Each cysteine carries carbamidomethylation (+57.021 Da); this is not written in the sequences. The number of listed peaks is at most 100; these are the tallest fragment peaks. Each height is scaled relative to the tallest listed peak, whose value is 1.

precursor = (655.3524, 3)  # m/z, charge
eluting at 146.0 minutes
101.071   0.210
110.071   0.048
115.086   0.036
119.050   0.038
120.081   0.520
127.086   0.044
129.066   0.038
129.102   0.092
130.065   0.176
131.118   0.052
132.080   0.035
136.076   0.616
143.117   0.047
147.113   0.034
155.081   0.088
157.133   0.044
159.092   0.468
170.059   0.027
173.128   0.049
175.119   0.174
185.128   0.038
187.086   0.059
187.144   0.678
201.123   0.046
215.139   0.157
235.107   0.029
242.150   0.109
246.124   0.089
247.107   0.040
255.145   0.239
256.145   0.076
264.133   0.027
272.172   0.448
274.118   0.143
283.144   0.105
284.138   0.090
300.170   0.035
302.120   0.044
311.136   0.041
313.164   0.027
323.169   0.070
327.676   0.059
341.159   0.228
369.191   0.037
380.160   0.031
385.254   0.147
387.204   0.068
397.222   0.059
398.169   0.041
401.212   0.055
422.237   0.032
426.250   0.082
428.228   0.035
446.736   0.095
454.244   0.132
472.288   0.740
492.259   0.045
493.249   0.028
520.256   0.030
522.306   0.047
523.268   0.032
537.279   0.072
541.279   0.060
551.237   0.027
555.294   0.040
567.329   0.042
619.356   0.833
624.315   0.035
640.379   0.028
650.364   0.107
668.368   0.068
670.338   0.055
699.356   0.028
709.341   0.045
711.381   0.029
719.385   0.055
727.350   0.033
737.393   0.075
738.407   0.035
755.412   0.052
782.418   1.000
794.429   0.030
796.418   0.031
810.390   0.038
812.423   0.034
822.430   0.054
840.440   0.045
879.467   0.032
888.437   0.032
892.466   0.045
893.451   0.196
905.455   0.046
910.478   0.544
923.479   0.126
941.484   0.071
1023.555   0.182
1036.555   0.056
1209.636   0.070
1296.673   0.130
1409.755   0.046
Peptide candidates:
- TIGPWLSWLQYFSIPR, confident
Modified residues: none
Molecular formula: C97H138N22O22
Monoisotopic mass: 1963.0356 Da
Mass error: -0.1 ppm
Bonds covered: 12 of 15
Taxon: Mus musculus
Residues the ladder does not order: T1-I2, G3-W5
Marked peaks:
y6	782.418
y5	619.356
y4	472.288
a2	187.144
imm(Y)	136.076
y7	910.478
imm(F)	120.081
imm(W)	159.092
y2	272.172
y2-NH3	255.145
internal-GPW	341.159
imm(Q)	101.071
y7-NH3	893.451
y8	1023.555
y1	175.119
b2	215.139
y3	385.254
internal-SW	274.118
internal-IGPW	454.244
y10	1296.673
b8-H2O	923.479
internal-LQ	242.150
b6-H2O	650.364
internal-YF-CO	283.144
y7-H2O++	446.736
internal-PW	284.138
internal-SW-CO	246.124
internal-GP	155.081
internal-PW-CO	256.145
b7-H2O	737.393
b5-H2O	537.279
b8	941.484
y9	1209.636
internal-WLS	387.204
internal-PWL	397.222
b9-H2O	1036.555
internal-PWLSW	670.338
b7	755.412
internal-LS-CO	173.128
y11	1409.755
internal-LS	201.123
y7-H2O	892.466
internal-GP-CO	127.086
internal-YFS	398.169
internal-YF	311.136
b5	555.294
internal-WLS-H2O	369.191
internal-WL	300.170
internal-WLQ	428.228
internal-YFS-H2O	380.160
internal-FS	235.107

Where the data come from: The material is from Mus musculus. Conditions of this sample: genotype: wild type; material: intestine; extract: integral membrane fraction (carbonate-extracted); time: adult. Digested with trypsin.